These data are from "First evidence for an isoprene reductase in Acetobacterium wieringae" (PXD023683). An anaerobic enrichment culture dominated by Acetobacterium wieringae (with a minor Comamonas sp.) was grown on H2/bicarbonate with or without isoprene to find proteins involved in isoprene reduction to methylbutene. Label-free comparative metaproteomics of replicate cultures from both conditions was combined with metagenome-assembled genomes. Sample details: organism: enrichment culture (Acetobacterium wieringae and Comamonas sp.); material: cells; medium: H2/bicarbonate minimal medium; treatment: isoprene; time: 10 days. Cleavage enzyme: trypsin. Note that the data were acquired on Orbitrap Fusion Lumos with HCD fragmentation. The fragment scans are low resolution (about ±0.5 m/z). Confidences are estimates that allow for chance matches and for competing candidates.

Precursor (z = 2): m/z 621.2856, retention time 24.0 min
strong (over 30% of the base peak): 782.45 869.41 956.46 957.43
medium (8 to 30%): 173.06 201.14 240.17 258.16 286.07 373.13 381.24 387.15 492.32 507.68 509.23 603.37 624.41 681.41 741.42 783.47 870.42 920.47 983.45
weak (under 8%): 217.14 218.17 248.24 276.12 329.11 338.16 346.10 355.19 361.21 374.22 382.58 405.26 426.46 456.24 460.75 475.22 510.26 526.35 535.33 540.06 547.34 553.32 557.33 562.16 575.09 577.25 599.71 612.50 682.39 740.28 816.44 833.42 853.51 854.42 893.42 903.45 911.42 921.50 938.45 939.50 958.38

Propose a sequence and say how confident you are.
{"GDISSTGDQYAK": 0.99}

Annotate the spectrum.
173.06 = b2 | 201.14 = y2-NH3 | 258.16 = a3 | 286.07 = b3 | 355.19 = b4-H2O | 373.13 = b4 | 374.22 = b4 13C | 381.24 = y3 | 492.32 = y4-NH3 | 509.23 = y4 | 510.26 = y4 13C | 624.41 = y5 | 681.41 = y6 | 682.39 = y6 13C | 782.45 = y7 | 783.47 = y7 13C | 833.42 = a9 | 869.41 = y8 | 870.42 = y8 13C | 938.45 = y9-H2O | 956.46 = y9 | 957.43 = y9 13C

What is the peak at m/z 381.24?
Peak at m/z 381.24, assigned y3: the last 3 residues (YAK), charge 1+.

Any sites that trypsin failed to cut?
Missed sites: 0.